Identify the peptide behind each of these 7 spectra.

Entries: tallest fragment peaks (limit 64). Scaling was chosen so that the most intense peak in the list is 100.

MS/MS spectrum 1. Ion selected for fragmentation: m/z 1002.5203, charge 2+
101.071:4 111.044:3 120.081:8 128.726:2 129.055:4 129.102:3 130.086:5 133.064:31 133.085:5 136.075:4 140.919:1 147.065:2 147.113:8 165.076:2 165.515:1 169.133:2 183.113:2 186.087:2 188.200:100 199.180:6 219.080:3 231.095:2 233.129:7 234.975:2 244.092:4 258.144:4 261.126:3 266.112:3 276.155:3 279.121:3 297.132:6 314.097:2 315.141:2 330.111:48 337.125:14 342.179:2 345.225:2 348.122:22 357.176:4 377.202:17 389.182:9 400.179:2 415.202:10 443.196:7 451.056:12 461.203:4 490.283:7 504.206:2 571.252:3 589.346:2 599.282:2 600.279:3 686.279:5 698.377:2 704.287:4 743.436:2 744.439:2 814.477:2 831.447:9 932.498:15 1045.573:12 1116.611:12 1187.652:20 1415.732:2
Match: EAM[Oxidation]LQDIAALTGGQVITEK [near certain, 99%]
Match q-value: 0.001
Fragment matches:
101.071 4 Q immonium
111.044 3 unknown
120.081 8 unknown
128.726 2 unknown
129.055 4 unknown
129.102 3 y1-H2O
130.086 5 y1-NH3
133.064 31 unknown
133.085 5 unknown
136.075 4 unknown
140.919 1 unknown
147.065 2 unknown
147.113 8 y1
165.076 2 unknown
165.515 1 unknown
169.133 2 unknown
183.113 2 unknown
186.087 2 int(GQ)
188.200 100 unknown
199.180 6 unknown
219.080 3 int(AM[Oxidation])
231.095 2 int(TE)
233.129 7 int(M[Oxidation]L-CO)
234.975 2 unknown
244.092 4 int(QD)
258.144 4 y2-H2O
261.126 3 int(M[Oxidation]L)
266.112 3 unknown
276.155 3 y2
279.121 3 unknown
297.132 6 unknown
314.097 2 unknown
315.141 2 unknown
330.111 48 b3-H2O
337.125 14 unknown
342.179 2 unknown
345.225 2 unknown
348.122 22 b3
357.176 4 int(LQD)
377.202 17 y3
389.182 9 int(M[Oxidation]LQ)
400.179 2 unknown
415.202 10 unknown
443.196 7 b4-H2O
451.056 12 unknown
461.203 4 b4
490.283 7 y4
504.206 2 int(M[Oxidation]LQD)
571.252 3 b5-H2O
589.346 2 y5
599.282 2 unknown
600.279 3 unknown
686.279 5 b6-H2O
698.377 2 unknown
704.287 4 b6
743.436 2 unknown
744.439 2 unknown
814.477 2 unknown
831.447 9 y8
932.498 15 y9
1045.573 12 y10
1116.611 12 y11
1187.652 20 y12
1415.732 2 unknown

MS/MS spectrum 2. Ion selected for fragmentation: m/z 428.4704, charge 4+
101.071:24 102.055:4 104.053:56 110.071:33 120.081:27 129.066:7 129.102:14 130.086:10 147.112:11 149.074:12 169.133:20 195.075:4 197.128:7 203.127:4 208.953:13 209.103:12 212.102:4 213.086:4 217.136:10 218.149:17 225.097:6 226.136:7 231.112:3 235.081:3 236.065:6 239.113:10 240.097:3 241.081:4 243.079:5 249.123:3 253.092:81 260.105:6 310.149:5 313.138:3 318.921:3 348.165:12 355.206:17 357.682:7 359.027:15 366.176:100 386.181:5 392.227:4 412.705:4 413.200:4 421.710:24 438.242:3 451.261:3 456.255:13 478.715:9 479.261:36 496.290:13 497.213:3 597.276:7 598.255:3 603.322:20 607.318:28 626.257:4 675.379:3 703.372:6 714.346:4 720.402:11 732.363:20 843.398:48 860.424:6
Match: DHLLQLMQEFTHAK [near certain, 99%]
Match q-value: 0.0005
Fragment matches:
101.071 24 Q immonium
102.055 4 E immonium
104.053 56 M immonium
110.071 33 H immonium
120.081 27 F immonium
129.066 7 unknown
129.102 14 y1-H2O
130.086 10 y1-NH3
147.112 11 y1
149.074 12 unknown
169.133 20 unknown
195.075 4 unknown
197.128 7 unknown
203.127 4 unknown
208.953 13 unknown
209.103 12 int(HA)
212.102 4 unknown
213.086 4 unknown
217.136 10 unknown
218.149 17 y2
225.097 6 a2
226.136 7 unknown
231.112 3 int(FT-H2O)
235.081 3 b2-H2O
236.065 6 unknown
239.113 10 int(TH)
240.097 3 unknown
241.081 4 unknown
243.079 5 unknown
249.123 3 int(FT)
253.092 81 b2
260.105 6 int(MQ)
310.149 5 int(THA)
313.138 3 unknown
318.921 3 unknown
348.165 12 b3-H2O
355.206 17 y3
357.682 7 y6-H2O²⁺
359.027 15 unknown
366.176 100 b3
386.181 5 int(FTH)
392.227 4 unknown
412.705 4 unknown
413.200 4 unknown
421.710 24 y7-H2O²⁺
438.242 3 y4-H2O
451.261 3 a4
456.255 13 y4
478.715 9 unknown
479.261 36 b4
496.290 13 unknown
497.213 3 unknown
597.276 7 unknown
598.255 3 unknown
603.322 20 y5
607.318 28 b5
626.257 4 unknown
675.379 3 unknown
703.372 6 b6-NH3
714.346 4 unknown
720.402 11 b6
732.363 20 y6
843.398 48 y7-NH3
860.424 6 y7

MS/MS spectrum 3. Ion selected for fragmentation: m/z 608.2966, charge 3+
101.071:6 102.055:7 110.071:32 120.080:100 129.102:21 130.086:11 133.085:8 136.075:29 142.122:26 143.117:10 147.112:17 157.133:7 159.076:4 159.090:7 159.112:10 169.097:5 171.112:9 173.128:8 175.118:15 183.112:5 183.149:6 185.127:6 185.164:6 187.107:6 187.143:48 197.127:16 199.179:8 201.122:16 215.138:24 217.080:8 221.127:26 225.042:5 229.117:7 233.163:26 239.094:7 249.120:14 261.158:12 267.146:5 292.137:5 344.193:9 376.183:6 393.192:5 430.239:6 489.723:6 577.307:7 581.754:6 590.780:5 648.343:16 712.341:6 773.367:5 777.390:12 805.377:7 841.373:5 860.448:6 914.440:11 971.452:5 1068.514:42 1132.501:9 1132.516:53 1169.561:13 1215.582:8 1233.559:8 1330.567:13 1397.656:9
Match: ITFLDTPGHEAFTAM[Oxidation]R [near certain, 99%]
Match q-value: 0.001
Fragment matches:
101.071 6 unknown
102.055 7 E immonium
110.071 32 H immonium
120.080 100 F immonium
129.102 21 unknown
130.086 11 unknown
133.085 8 unknown
136.075 29 unknown
142.122 26 unknown
143.117 10 unknown
147.112 17 unknown
157.133 7 unknown
159.076 4 unknown
159.090 7 unknown
159.112 10 unknown
169.097 5 unknown
171.112 9 unknown
173.128 8 unknown
175.118 15 y1
183.112 5 unknown
183.149 6 unknown
185.127 6 unknown
185.164 6 unknown
187.107 6 unknown
187.143 48 a2
197.127 16 b2-H2O
199.179 8 unknown
201.122 16 unknown
215.138 24 b2
217.080 8 unknown
221.127 26 unknown
225.042 5 unknown
229.117 7 unknown
233.163 26 unknown
239.094 7 unknown
249.120 14 unknown
261.158 12 unknown
267.146 5 unknown
292.137 5 int(PGH)
344.193 9 b3-H2O
376.183 6 int(FLD)
393.192 5 y3
430.239 6 y4-CH4SO
489.723 6 y8²⁺
577.307 7 y5-CH4SO
581.754 6 unknown
590.780 5 unknown
648.343 16 y6-CH4SO
712.341 6 y6
773.367 5 unknown
777.390 12 y7-CH4SO
805.377 7 unknown
841.373 5 unknown
860.448 6 unknown
914.440 11 y8-CH4SO
971.452 5 unknown
1068.514 42 y10-CH4SO
1132.501 9 unknown
1132.516 53 y10
1169.561 13 y11-CH4SO
1215.582 8 unknown
1233.559 8 y11
1330.567 13 y12-H2O
1397.656 9 unknown

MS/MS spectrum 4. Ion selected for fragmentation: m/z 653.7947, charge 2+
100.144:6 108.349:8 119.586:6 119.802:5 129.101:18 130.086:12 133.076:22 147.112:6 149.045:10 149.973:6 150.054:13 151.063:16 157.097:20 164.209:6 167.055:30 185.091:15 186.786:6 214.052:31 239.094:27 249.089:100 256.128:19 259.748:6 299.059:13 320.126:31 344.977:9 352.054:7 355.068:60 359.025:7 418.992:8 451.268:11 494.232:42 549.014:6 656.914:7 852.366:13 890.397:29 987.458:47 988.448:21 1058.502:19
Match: TM[Oxidation]APPSEEATEK [very likely, 90%]
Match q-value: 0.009
Fragment matches:
100.144 6 unknown
108.349 8 unknown
119.586 6 unknown
119.802 5 unknown
129.101 18 y1-H2O
130.086 12 y1-NH3
133.076 22 unknown
147.112 6 y1
149.045 10 unknown
149.973 6 unknown
150.054 13 unknown
151.063 16 unknown
157.097 20 unknown
164.209 6 unknown
167.055 30 unknown
185.091 15 b2-CH4SO
186.786 6 unknown
214.052 31 unknown
239.094 27 unknown
249.089 100 b2
256.128 19 b3-CH4SO
259.748 6 unknown
299.059 13 unknown
320.126 31 b3
344.977 9 unknown
352.054 7 unknown
355.068 60 unknown
359.025 7 unknown
418.992 8 unknown
451.268 11 unknown
494.232 42 y9²⁺
549.014 6 unknown
656.914 7 unknown
852.366 13 unknown
890.397 29 unknown
987.458 47 y9
988.448 21 unknown
1058.502 19 y10

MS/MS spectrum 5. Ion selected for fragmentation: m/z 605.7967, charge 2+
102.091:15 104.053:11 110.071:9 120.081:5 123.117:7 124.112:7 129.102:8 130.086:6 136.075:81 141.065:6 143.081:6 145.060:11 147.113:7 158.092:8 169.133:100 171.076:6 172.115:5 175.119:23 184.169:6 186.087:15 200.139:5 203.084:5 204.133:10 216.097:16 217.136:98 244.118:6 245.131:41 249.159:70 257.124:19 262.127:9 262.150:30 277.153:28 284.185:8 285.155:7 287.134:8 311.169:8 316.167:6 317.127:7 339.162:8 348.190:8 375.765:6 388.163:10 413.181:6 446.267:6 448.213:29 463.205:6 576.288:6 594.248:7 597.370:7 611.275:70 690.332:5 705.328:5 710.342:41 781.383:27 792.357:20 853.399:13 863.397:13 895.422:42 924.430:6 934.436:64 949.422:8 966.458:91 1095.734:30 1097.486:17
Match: IMANAVYGESR [near certain, 99%]
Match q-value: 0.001
Fragment matches:
102.091 15 unknown
104.053 11 M immonium
110.071 9 unknown
120.081 5 unknown
123.117 7 unknown
124.112 7 unknown
129.102 8 unknown
130.086 6 unknown
136.075 81 Y immonium
141.065 6 unknown
143.081 6 unknown
145.060 11 unknown
147.113 7 unknown
158.092 8 y1-NH3
169.133 100 unknown
171.076 6 unknown
172.115 5 unknown
175.119 23 y1
184.169 6 unknown
186.087 15 int(AN)
200.139 5 unknown
203.084 5 int(MA)
204.133 10 unknown
216.097 16 unknown
217.136 98 a2
244.118 6 unknown
245.131 41 b2
249.159 70 unknown
257.124 19 int(ANA)
262.127 9 unknown
262.150 30 y2
277.153 28 unknown
284.185 8 unknown
285.155 7 int(NAV)
287.134 8 unknown
311.169 8 unknown
316.167 6 b3
317.127 7 int(MAN)
339.162 8 unknown
348.190 8 unknown
375.765 6 unknown
388.163 10 int(MANA)
413.181 6 b4-NH3
446.267 6 unknown
448.213 29 y4
463.205 6 unknown
576.288 6 unknown
594.248 7 y5-NH3
597.370 7 unknown
611.275 70 y5
690.332 5 unknown
705.328 5 unknown
710.342 41 y6
781.383 27 y7
792.357 20 unknown
853.399 13 unknown
863.397 13 unknown
895.422 42 y8
924.430 6 unknown
934.436 64 unknown
949.422 8 unknown
966.458 91 y9
1095.734 30 unknown
1097.486 17 unknown

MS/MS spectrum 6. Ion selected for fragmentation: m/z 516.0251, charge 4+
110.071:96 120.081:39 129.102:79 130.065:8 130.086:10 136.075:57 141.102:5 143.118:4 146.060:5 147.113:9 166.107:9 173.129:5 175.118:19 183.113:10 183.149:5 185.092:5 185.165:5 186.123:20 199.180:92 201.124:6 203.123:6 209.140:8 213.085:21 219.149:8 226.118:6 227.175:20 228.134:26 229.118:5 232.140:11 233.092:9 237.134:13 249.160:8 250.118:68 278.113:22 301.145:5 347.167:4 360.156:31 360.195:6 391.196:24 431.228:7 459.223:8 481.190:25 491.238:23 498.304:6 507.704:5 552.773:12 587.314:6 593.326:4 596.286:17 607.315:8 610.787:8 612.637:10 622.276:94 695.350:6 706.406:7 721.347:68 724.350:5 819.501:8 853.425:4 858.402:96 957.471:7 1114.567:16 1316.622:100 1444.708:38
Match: LLNYIKPDFVHVMMQGR [near certain, 99%]
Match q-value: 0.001
Fragment matches:
110.071 96 H immonium
120.081 39 F immonium
129.102 79 unknown
130.065 8 unknown
130.086 10 unknown
136.075 57 Y immonium
141.102 5 unknown
143.118 4 unknown
146.060 5 unknown
147.113 9 unknown
166.107 9 unknown
173.129 5 unknown
175.118 19 y1
183.113 10 unknown
183.149 5 unknown
185.092 5 int(PD-CO)
185.165 5 unknown
186.123 20 unknown
199.180 92 a2
201.124 6 unknown
203.123 6 unknown
209.140 8 int(VH-CO)
213.085 21 int(PD)
219.149 8 unknown
226.118 6 unknown
227.175 20 b2
228.134 26 int(LN)
229.118 5 unknown
232.140 11 y2
233.092 9 unknown
237.134 13 int(VH)
249.160 8 unknown
250.118 68 int(NY-CO)
278.113 22 int(NY)
301.145 5 unknown
347.167 4 unknown
360.156 31 int(PDF)
360.195 6 y3
391.196 24 int(LNY)
431.228 7 unknown
459.223 8 int(PDFV)
481.190 25 unknown
491.238 23 y4
498.304 6 unknown
507.704 5 unknown
552.773 12 y9²⁺
587.314 6 unknown
593.326 4 unknown
596.286 17 unknown
607.315 8 unknown
610.787 8 unknown
612.637 10 unknown
622.276 94 y5
695.350 6 int(PDFVHV)
706.406 7 unknown
721.347 68 y6
724.350 5 unknown
819.501 8 unknown
853.425 4 unknown
858.402 96 y7
957.471 7 y8
1114.567 16 unknown
1316.622 100 y11
1444.708 38 y12

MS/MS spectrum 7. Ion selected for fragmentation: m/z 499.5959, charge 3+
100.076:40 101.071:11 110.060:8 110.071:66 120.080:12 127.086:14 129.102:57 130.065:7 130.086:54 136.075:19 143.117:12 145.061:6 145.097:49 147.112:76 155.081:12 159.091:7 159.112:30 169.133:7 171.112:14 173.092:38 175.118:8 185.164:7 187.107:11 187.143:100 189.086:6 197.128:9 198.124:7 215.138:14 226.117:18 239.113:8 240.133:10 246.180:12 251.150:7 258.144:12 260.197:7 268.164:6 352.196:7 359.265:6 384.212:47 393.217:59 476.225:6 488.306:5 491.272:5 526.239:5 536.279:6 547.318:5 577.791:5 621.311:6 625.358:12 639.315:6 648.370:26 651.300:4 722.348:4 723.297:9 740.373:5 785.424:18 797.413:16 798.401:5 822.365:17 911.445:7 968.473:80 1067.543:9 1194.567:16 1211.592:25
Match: ATIGSVGNGDHELVK [near certain, 99%]
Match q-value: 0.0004
Fragment matches:
100.076 40 unknown
101.071 11 unknown
110.060 8 unknown
110.071 66 H immonium
120.080 12 unknown
127.086 14 unknown
129.102 57 y1-H2O
130.065 7 unknown
130.086 54 y1-NH3
136.075 19 unknown
143.117 12 int(IG-CO)
145.061 6 int(GS)
145.097 49 a2
147.112 76 y1
155.081 12 b2-H2O
159.091 7 unknown
159.112 30 int(SV-CO)
169.133 7 unknown
171.112 14 int(IG)
173.092 38 b2
175.118 8 unknown
185.164 7 unknown
187.107 11 int(SV)
187.143 100 int(TI-CO)
189.086 6 unknown
197.128 9 int(TI-H2O)
198.124 7 unknown
215.138 14 int(TI)
226.117 18 unknown
239.113 8 unknown
240.133 10 int(IGS-H2O)
246.180 12 y2
251.150 7 unknown
258.144 12 int(IGS)
260.197 7 unknown
268.164 6 b3-H2O
352.196 7 unknown
359.265 6 y3
384.212 47 unknown
393.217 59 unknown
476.225 6 y9-NH3²⁺
488.306 5 y4
491.272 5 unknown
526.239 5 unknown
536.279 6 unknown
547.318 5 unknown
577.791 5 y11²⁺
621.311 6 unknown
625.358 12 y5
639.315 6 unknown
648.370 26 unknown
651.300 4 unknown
722.348 4 unknown
723.297 9 unknown
740.373 5 unknown
785.424 18 unknown
797.413 16 y7
798.401 5 unknown
822.365 17 unknown
911.445 7 y8
968.473 80 y9
1067.543 9 y10
1194.567 16 y12-NH3
1211.592 25 y12

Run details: The proteins underwent trypsin digestion. MS instrument: Q Exactive. Note that fragments of known charge are reported as if singly charged.